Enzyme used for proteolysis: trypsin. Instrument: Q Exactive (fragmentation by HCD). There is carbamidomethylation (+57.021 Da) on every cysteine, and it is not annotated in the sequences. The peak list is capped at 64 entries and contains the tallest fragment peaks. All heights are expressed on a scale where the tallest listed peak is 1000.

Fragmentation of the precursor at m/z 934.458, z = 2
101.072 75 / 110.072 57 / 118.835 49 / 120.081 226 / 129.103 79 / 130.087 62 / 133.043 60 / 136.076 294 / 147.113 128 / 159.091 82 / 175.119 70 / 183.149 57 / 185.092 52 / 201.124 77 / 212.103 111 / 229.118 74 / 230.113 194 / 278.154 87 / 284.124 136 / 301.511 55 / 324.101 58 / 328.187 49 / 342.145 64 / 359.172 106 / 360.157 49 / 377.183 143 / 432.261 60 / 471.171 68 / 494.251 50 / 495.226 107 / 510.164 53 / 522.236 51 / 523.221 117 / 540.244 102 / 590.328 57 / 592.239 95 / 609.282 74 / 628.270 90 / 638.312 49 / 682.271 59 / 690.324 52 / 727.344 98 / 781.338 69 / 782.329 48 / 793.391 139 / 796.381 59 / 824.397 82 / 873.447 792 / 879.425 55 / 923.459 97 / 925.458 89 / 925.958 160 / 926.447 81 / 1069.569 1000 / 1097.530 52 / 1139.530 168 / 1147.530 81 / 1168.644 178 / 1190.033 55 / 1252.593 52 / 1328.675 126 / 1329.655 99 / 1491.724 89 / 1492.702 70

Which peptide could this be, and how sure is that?
QTFYCVPVPGESAWVK (prob. 0.99)

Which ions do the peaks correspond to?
{"101.072": "a1+", "120.081": "imm. F", "129.103": "y1-H2O+", "130.087": "y1-NH3+", "133.043": "imm. C(cam)", "136.076": "imm. Y", "147.113": "y1+", "159.091": "imm. W", "212.103": "b2-H2O+", "230.113": "b2+", "284.124": "int PGE", "324.101": "int YC", "359.172": "b3-H2O+", "360.157": "b3-NH3+", "377.183": "b3+", "432.261": "y3+", "471.171": "int FYC", "522.236": "b4-H2O+", "523.221": "b4-NH3+", "540.244": "b4+", "590.328": "y5+", "628.270": "int PGESAW", "682.271": "b5-H2O+", "781.338": "b6-H2O+", "782.329": "b6-NH3+", "873.447": "y8+", "925.458": "parent-H2O++", "925.958": "parent-H2O++ 13C", "1069.569": "y10+", "1168.644": "y11+", "1328.675": "y12+", "1491.724": "y13+"}

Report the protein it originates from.
Mini-chromosome maintenance complex-binding protein (MCMBP, Q5ZJV4, Gallus gallus), residues 127 to 142.